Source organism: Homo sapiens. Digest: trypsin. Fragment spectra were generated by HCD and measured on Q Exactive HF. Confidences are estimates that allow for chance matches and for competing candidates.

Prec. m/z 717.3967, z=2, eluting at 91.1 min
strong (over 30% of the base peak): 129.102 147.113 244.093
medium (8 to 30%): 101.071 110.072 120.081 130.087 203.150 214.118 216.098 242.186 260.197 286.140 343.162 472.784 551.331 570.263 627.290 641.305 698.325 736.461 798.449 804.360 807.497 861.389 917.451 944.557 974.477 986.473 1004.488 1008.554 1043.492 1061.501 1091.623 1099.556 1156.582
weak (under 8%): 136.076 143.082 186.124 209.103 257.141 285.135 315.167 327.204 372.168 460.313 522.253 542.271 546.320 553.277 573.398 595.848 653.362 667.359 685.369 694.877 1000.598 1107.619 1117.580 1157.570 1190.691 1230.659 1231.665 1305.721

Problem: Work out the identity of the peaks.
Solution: [(147.113, "y1 +K"), (260.197, "y2 +L"), (460.313, "y4 +SL"), (573.398, "y5 +L"), (736.461, "y6 +Y"), (807.497, "y7 +A"), (944.557, "y8 +H"), (472.784, "y8^2"), (1091.623, "y9 +F"), (546.320, "y9^2"), (1190.691, "y10 +V"), (595.848, "y10^2"), (1305.721, "y11 +D"), (653.362, "y11^2"), (244.093, "b2 +[Carbamidomethyl]-AD"), (343.162, "b3 +V"), (627.290, "b5 +FH"), (698.325, "b6 +A"), (861.389, "b7 +Y"), (974.477, "b8 +L"), (1061.501, "b9 +S"), (129.102, "y1-H2O"), (130.087, "y1-NH3"), (242.186, "y2-H2O"), (1043.492, "b9-H2O"), (522.253, "b9-H2O^2"), (1156.582, "b10-H2O"), (101.071, "a1"), (216.098, "a2"), (315.167, "a3"), (209.103, "internal HA"), (257.141, "internal FH-CO"), (285.135, "internal FH"), (372.168, "internal HAY"), (110.072, "imm. H"), (120.081, "imm. F"), (136.076, "imm. Y")]

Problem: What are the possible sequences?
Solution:
- [Carbamidomethyl]-ADVFHAYLSLLK [90%]